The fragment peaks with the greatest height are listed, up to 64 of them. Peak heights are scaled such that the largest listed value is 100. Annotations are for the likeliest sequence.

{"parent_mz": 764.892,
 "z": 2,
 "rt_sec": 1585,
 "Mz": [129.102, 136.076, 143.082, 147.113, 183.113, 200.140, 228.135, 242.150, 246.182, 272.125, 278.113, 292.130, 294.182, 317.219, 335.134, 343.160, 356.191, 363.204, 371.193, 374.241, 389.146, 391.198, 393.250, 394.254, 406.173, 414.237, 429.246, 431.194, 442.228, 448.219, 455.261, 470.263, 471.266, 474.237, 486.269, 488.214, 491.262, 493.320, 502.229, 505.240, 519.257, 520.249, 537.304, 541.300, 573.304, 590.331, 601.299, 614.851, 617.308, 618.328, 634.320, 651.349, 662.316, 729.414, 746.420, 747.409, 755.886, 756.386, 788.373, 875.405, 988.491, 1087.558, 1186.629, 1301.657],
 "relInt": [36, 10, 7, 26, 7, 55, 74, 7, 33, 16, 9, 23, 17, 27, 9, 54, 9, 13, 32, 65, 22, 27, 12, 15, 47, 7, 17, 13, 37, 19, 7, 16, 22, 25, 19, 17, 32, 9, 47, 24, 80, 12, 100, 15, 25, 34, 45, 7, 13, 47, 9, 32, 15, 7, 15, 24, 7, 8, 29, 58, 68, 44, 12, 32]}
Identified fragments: [(129.10, "y1-H2O+"), (147.11, "y1+"), (200.14, "a2+"), (228.14, "b2+"), (343.16, "b3+"), (414.24, "a4+"), (429.25, "y4+"), (442.23, "b4+"), (486.27, "y5+"), (541.30, "b5+"), (617.31, "y6+"), (755.89, "precursor-H2O++"), (756.39, "precursor-NH3++"), (788.37, "y8+"), (875.41, "y9+"), (988.49, "y10+"), (1087.56, "y11+"), (1186.63, "y12+"), (1301.66, "y13+")]
Suggested sequence: NIDVVISGNMGPNAK
Chance of being right: 90%
Theoretical neutral mass: 1527.7715 Da
Bond coverage: 10 of 14
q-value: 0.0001
From protein: Dinitrogenase iron-molybdenum cofactor biosynthesis domain-containing protein (MMP0451, Q6M022)
Protein's organism: Methanococcus maripaludis
Observed mass: 1527.769 Da
Order taken from the database: N1-I2, G8-N9, P12-A14

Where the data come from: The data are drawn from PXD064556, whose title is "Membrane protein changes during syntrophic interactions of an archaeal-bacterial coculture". The study covers Nitratidesulfovibrio vulgaris str. Hildenborough and Methanococcus maripaludis S2. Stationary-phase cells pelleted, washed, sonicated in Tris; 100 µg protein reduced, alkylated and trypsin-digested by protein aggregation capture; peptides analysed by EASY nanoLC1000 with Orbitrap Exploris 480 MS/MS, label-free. Sample details: treatment: monoculture; material: whole cells; medium: CCMA medium, anaerobic, 37 °C; time: stationary phase. Proteolytic enzyme: trypsin. For these measurements the instrument was Orbitrap Exploris 480 and fragmentation was done by HCD.